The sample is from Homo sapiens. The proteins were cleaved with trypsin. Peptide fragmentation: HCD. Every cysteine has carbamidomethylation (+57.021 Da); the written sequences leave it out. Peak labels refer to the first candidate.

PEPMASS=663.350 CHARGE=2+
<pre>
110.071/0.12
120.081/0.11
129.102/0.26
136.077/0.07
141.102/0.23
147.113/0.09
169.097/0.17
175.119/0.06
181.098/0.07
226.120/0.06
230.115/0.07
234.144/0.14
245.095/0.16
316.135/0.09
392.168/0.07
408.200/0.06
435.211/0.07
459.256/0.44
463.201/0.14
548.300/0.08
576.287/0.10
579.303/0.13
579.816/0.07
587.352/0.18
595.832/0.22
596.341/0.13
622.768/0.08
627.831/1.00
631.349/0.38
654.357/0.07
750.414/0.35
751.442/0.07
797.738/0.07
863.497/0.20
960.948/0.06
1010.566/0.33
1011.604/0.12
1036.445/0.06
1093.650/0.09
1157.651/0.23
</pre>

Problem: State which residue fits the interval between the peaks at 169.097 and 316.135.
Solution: Spacing 147.038 -> methionine (M) with oxidation, residue mass 147.035.

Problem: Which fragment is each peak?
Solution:
147.113: y1
234.144: y2
459.256: y4
587.352: y5
750.414: y6
863.497: y7
1010.566: y8
579.303: y9^2
627.831: y10^2
169.097: b2
316.135: b3
463.201: b4
576.287: b5
129.102: y1-H2O
595.832: y10-CH4SO^2
141.102: a2
631.349: precursor-CH4SO^2
226.120: internal-PQ
245.095: internal-PM(ox)
120.081: imm(F)
136.077: imm(Y)

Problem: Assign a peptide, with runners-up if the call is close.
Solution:
- APM(ox)FIYKPQSK - 99%